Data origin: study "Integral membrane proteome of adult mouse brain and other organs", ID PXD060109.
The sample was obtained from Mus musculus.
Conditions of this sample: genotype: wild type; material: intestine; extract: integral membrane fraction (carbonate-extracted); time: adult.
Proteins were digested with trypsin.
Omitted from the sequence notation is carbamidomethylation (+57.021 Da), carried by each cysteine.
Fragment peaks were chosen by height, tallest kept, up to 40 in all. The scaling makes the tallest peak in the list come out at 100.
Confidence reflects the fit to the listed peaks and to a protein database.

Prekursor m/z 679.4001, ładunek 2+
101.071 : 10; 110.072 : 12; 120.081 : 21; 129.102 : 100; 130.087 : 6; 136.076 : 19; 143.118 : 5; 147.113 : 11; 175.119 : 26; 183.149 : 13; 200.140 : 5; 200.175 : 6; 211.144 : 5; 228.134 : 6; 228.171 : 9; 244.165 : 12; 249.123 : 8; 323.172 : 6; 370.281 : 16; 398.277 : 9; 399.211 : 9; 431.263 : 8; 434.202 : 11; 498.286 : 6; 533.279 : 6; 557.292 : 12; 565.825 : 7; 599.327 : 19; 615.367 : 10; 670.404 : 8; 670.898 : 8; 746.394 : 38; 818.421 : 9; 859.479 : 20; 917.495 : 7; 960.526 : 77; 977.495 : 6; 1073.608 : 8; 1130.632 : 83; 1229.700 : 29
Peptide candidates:
  KVGITLFTVSHR - high, 99%
Mods: none
Formula: C62H104N18O16
Calculated mass: 1356.7878 Da
Precursor error: -1.6 ppm
Protein match: ATP-binding cassette sub-family D member 3 (Abcd3, P55096)
Location: 615-626
Neutral mass: 1356.786 Da
Order not fixed by the main ion series: T8-V9, S10-H11
Peak assignments: y10 = 1130.632, y8 = 960.526, y6 = 746.394, y11 = 1229.700, y1 = 175.119, Imm-F = 120.081, y7 = 859.479, y5 = 599.327, a4 = 370.281, Imm-H = 110.072, y3 = 399.211, b2 = 228.171, b4 = 398.277, int(FT) = 249.123, y9 = 1073.608, y10++ = 565.825, a2 = 200.175, b2-NH3 = 211.144